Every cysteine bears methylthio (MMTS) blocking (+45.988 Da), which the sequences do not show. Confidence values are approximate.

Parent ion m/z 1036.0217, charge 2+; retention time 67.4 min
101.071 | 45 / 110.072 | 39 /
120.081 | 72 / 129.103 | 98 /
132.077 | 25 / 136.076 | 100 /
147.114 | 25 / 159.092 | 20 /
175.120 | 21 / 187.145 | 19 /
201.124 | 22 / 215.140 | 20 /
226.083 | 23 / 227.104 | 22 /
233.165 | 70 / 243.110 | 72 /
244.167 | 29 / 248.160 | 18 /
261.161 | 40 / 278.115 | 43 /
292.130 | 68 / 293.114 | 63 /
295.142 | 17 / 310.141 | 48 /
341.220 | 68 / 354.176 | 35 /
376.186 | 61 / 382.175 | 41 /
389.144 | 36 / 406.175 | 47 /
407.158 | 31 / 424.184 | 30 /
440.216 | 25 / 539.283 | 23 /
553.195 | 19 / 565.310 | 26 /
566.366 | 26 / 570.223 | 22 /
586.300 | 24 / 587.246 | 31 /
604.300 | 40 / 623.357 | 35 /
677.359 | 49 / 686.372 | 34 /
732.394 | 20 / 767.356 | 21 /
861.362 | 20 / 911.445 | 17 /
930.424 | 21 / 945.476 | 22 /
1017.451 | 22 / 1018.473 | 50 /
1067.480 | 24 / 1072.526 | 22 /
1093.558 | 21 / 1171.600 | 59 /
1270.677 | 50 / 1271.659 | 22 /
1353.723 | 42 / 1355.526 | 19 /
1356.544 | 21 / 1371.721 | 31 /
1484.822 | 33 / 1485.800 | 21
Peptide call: FIDLDKPDQVVTIYNQY (high)
Mods: none
Elemental formula: C96H143N21O30
Theoretical neutral mass: 2070.0310 Da
Explained intensity: 60%
Bonds covered: 12 of 16
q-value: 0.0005
Protein match: Meiotic sister-chromatid recombination protein 6, mitochondrial (MSC6, Q08818)
Residues: 306-322
Taxon: Saccharomyces cerevisiae
Cleavage: one end was not made by the enzyme
Stretches of unproven order: F1-I2, L4-D5, P7-Q9
Peak assignments:
101.071 | 45 = imm(Q) / 110.072 | 39 = ? /
120.081 | 72 = imm(F) / 129.103 | 98 = ? /
132.077 | 25 = ? / 136.076 | 100 = imm(Y) /
147.114 | 25 = ? / 159.092 | 20 = ? /
175.120 | 21 = ? / 187.145 | 19 = internal-TI-CO /
201.124 | 22 = internal-VT / 215.140 | 20 = internal-TI /
226.083 | 23 = ? / 227.104 | 22 = ? /
233.165 | 70 = a2+ / 243.110 | 72 = internal-NQ /
244.167 | 29 = ? / 248.160 | 18 = ? /
261.161 | 40 = b2+ / 278.115 | 43 = internal-YN /
292.130 | 68 = y2-H2O+ / 293.114 | 63 = y2-NH3+ /
295.142 | 17 = ? / 310.141 | 48 = y2+ /
341.220 | 68 = ? / 354.176 | 35 = ? /
376.186 | 61 = b3+ / 382.175 | 41 = ? /
389.144 | 36 = ? / 406.175 | 47 = y3-H2O+ /
407.158 | 31 = y3-NH3+ / 424.184 | 30 = y3+ /
440.216 | 25 = internal-PDQV / 539.283 | 23 = internal-PDQVV /
553.195 | 19 = ? / 565.310 | 26 = ? /
566.366 | 26 = ? / 570.223 | 22 = y4-NH3+ /
586.300 | 24 = b10++ / 587.246 | 31 = y4+ /
604.300 | 40 = b5+ / 623.357 | 35 = ? /
677.359 | 49 = b12-H2O++ / 686.372 | 34 = b12++ /
732.394 | 20 = b6+ / 767.356 | 21 = ? /
861.362 | 20 = ? / 911.445 | 17 = ? /
930.424 | 21 = ? / 945.476 | 22 = b16++ /
1017.451 | 22 = ? / 1018.473 | 50 = ? /
1067.480 | 24 = ? / 1072.526 | 22 = b9+ /
1093.558 | 21 = ? / 1171.600 | 59 = b10+ /
1270.677 | 50 = b11+ / 1271.659 | 22 = ? /
1353.723 | 42 = b12-H2O+ / 1355.526 | 19 = ? /
1356.544 | 21 = ? / 1371.721 | 31 = b12+ /
1484.822 | 33 = b13+ / 1485.800 | 21 = ?

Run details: Sample: Saccharomyces cerevisiae. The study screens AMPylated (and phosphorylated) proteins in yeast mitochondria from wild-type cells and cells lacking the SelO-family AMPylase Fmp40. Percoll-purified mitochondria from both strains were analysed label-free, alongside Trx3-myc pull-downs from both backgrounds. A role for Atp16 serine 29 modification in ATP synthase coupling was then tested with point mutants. Recorded for this sample: material: mitochondria; method: Orbitrap Exploris 480, DDA positive mode. Digestion enzyme: trypsin.